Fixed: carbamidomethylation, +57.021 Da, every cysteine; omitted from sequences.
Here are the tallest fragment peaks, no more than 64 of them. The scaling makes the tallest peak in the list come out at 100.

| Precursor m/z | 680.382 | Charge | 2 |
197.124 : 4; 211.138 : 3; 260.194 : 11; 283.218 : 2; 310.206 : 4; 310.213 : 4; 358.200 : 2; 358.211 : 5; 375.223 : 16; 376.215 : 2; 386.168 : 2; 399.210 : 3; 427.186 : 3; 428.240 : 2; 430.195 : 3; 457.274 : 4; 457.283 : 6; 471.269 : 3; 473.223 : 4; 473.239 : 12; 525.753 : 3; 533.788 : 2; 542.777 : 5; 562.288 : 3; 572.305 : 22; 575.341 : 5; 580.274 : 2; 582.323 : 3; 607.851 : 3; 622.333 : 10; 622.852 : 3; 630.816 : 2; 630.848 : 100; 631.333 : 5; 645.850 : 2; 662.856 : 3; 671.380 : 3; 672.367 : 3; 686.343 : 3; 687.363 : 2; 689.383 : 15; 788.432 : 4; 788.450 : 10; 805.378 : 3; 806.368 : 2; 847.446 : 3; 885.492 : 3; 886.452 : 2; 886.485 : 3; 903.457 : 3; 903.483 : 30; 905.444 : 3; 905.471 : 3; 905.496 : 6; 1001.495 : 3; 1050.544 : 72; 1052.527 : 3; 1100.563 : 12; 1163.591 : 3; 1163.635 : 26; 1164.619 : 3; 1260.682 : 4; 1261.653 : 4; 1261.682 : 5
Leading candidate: VPIFDVNTVDLK
Confidence: very strong
Molecular formula: C63H102N14O19; Explained intensity: 77%; Backbone bonds with an ion: 10 of 11; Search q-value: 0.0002; Species: Candidatus Lokiarchaeum; Measured neutral mass: 1358.749 Da; Order not shown by the fragments: L11-K12
Ion assignments: y2 at 260.194, y3 at 375.223, y5 at 575.341, y6 at 689.383, y7 at 788.450, y8 at 903.483, y9 at 1050.544, y10 at 1163.635, y10²⁺ at 582.323, y11 at 1260.682, y11²⁺ at 630.848, b3 at 310.213, b4 at 457.283, b5 at 572.305, b6 at 671.380, b8 at 886.452, b10 at 1100.563, y3-NH3 at 358.200, y4-NH3 at 457.274, y6-NH3 at 672.367, y11-NH3²⁺ at 622.333, int PIF at 358.211, int DVNT at 430.195, int PIFD at 473.239, y11+i at 1261.682

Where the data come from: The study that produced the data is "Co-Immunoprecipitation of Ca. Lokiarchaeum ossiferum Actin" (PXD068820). Taxonomy: Candidatus Lokiarchaeum ossiferum. The sample: material: formaldehyde-crosslinked cell lysate; treatment: anti-Lokiactin antibody pull-down; extract: immunoprecipitation, on-bead digest. Peptides were produced with trypsin as the protease. The data come from timsTOF HT.